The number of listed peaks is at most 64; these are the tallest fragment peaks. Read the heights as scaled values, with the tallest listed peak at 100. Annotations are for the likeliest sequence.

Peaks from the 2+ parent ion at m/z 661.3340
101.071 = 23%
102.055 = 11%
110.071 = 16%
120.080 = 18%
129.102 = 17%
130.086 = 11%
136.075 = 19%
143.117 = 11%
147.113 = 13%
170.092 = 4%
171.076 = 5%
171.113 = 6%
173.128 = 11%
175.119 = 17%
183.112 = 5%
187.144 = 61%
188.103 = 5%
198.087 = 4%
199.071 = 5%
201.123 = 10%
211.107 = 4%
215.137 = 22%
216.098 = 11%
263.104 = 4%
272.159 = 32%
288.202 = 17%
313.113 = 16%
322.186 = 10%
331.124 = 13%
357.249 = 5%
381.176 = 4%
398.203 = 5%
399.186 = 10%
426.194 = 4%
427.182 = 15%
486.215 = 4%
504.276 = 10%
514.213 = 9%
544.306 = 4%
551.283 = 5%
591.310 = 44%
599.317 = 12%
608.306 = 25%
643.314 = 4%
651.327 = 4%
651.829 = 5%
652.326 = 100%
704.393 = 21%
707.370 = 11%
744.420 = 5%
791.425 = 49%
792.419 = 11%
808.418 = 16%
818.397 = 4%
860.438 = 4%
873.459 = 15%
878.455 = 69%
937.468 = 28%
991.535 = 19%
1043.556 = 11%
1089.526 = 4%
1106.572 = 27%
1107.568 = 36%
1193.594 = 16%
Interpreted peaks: {"175.119": "y1", "288.202": "y2", "504.276": "y4", "591.310": "y5", "704.393": "y6", "791.425": "y7", "878.455": "y8", "991.535": "y9", "1106.572": "y10", "1193.594": "y11", "216.098": "b2", "331.124": "b3", "818.397": "b8", "860.438": "y8-H2O", "1089.526": "y10-NH3", "198.087": "b2-H2O", "199.071": "b2-NH3", "313.113": "b3-H2O", "426.194": "b4-H2O", "427.182": "b4-NH3", "514.213": "b5-NH3", "101.071": "a1", "188.103": "a2", "652.326": "prec-H2O++", "173.128": "int. LS-CO", "183.112": "int. LS-H2O", "201.123": "int. LS", "102.055": "E immonium", "1107.568": "y10 isotope"}
Matches:
- QSDLSSISSEIR, firm
Elemental formula: C53H92N16O23
Calculated mass: 1320.6521 Da
Share of listed intensity explained: 57%
Precursor neutral mass: 1320.653 Da
Order not shown by the fragments: S9-E10

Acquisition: The sample under study is from Homo sapiens. Sample conditions: fraction: 09. The technique used to fragment the peptides was HCD.